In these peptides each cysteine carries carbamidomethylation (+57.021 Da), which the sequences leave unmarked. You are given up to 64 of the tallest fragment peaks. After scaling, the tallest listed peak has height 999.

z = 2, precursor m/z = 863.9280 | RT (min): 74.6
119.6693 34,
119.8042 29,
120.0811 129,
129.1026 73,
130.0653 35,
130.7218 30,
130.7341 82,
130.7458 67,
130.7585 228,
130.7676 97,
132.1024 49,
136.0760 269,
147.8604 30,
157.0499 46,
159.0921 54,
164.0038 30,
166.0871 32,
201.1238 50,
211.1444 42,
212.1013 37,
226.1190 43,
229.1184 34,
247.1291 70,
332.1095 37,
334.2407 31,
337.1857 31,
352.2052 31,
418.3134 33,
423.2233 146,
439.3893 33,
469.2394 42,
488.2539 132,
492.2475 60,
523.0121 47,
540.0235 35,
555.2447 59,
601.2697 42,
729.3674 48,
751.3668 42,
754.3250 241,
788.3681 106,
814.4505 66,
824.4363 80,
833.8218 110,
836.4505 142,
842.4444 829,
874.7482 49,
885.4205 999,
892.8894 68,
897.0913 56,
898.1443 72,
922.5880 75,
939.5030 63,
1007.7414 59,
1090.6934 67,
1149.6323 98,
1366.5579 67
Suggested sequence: KLMDPGSLPPLDSEDL
Match confidence: probable
Other contenders: none found
PTMs: none
Calculated mass: 1725.8495 Da
From protein: ETS translocation variant 4 (ETV4, P43268)
Protein's organism: Homo sapiens
Neutral mass: 1725.841 Da
Identified fragments: 132.1024 is y1, 201.1238 is internal SL, 211.1444 is internal LP, 229.1184 is y2-H2O, 247.1291 is y2, 332.1095 is internal DSE, 423.2233 is internal PPLD, 488.2539 is b4, 729.3674 is b7, 788.3681 is y7, 814.4505 is a8, 824.4363 is b8-H2O, 842.4444 is b8, 885.4205 is y8, 939.5030 is b9, 1149.6323 is b11

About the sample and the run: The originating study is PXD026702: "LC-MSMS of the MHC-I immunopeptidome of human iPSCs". The origin of the sample is Homo sapiens. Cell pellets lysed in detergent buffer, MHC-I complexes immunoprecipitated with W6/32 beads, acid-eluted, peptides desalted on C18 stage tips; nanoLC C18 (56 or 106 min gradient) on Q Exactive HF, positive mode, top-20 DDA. Protease digestion: not performed. Tandem mass spectra were obtained on Q Exactive HF.